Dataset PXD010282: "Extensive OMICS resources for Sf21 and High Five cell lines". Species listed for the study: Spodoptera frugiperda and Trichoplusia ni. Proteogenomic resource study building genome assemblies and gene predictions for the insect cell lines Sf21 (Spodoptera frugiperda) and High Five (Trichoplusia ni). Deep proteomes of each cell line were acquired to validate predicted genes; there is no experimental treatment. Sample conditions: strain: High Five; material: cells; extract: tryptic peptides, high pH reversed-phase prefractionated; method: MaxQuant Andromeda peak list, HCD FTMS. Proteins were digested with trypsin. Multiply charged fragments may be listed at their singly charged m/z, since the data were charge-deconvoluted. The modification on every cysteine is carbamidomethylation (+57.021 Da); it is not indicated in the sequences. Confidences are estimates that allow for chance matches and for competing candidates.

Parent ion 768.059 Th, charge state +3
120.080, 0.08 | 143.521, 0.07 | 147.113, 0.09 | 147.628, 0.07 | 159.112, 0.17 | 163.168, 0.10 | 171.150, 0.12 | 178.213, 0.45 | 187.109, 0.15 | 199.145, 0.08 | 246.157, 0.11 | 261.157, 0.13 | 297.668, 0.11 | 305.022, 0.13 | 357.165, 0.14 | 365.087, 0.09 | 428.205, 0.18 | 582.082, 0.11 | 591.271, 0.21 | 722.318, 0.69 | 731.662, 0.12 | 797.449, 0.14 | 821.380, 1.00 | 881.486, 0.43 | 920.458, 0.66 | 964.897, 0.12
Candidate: SVEPSAILLNSGDVVVMSEEAR
Assignment confidence: fairly confident
Theoretical neutral mass: 2301.1522 Da
Cleavages seen: 7 of 21
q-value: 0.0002
Protein: Nucleic acid dioxygenase ALKBH1 (LOC113495625, A0A7E5VPJ6)
Residues: 233-254
Peak assignments: y7 821.380, y6 722.318, y8 920.458, y5 591.271, a2 159.112, b2 187.109, b8 797.449, internal VV-CO 171.150, y2 246.157, internal VV 199.145